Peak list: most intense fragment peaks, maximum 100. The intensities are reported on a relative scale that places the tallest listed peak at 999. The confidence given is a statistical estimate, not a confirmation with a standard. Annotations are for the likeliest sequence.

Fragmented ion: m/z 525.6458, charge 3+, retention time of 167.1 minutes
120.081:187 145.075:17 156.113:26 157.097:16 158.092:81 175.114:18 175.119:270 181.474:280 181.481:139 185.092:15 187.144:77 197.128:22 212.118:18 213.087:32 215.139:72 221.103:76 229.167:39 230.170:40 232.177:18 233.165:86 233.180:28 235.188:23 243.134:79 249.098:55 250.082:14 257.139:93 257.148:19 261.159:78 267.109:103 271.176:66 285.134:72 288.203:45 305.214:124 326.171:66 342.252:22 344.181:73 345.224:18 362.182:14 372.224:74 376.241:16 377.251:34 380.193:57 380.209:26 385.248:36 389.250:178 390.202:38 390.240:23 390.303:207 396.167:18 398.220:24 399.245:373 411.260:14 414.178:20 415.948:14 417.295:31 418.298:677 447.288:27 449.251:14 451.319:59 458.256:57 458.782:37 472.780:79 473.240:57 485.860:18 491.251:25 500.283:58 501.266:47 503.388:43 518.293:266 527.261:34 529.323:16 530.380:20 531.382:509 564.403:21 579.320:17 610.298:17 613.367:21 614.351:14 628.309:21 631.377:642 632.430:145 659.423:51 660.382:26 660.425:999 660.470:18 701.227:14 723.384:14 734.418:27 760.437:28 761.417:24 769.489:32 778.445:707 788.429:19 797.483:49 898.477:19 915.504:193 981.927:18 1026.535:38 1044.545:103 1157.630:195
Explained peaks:
mz,ion
120.081,imm(F)
158.092,y1-NH3
175.119,y1
187.144,TI-CO internal
197.128,TI-H2O internal
215.139,TI internal
233.165,FL-CO internal
243.134,LE internal
249.098,EH-H2O internal
257.139,HF-CO internal
261.159,FL internal
267.109,EH internal
271.176,y2-NH3
285.134,HF internal
288.203,y2
305.214,cleaved tag
326.171,LET-H2O internal
344.181,LET internal
362.182,LEH-H2O internal
372.224,y3-NH3
380.193,LEH internal
389.250,y3
390.202,FLE internal
390.240,b4-H2O++
390.303,a1
396.167,EHF-H2O internal
398.220,HFL internal
399.245,b4++
414.178,EHF internal
418.298,b1
449.251,y7-H2O++
458.256,y7++
472.780,b5++
491.251,FLET internal
500.283,y4-H2O
501.266,y4-NH3
503.388,a2
518.293,y4
527.261,LEHF internal
529.323,b6++
531.382,b2
579.320,y9++
613.367,y5-H2O
614.351,y5-NH3
631.377,y5
632.430,a3
660.425,b3
760.437,y6-H2O
761.417,y6-NH3
769.489,a4
778.445,y6
797.483,b4
898.477,y7-NH3
915.504,y7
1026.535,y8-H2O
1044.545,y8
1157.630,y9
Plausible peptides:
* [+304.2071]-ILEHFLETIR (0.99)
PTMs: a TMTpro tag on the N-terminus
Elemental formula: C67[13C]7H120N16[15N]2O19
Calculated monoisotopic mass: 1573.9153 Da
Precursor mass error: +0.2 ppm
Matched intensity: 84%
Bond coverage: 9 of 9
Residues the ladder does not order: none

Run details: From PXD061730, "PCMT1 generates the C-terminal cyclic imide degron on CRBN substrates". The study's record names Homo sapiens and Mus musculus. The sample: run type: fraction series; material: hippocampus; tmt channels: wild type and Crbn knockout mice (4 each); fraction: 10. The peptides result from digestion with trypsin. Instrument = Orbitrap Eclipse; fragmentation = HCD.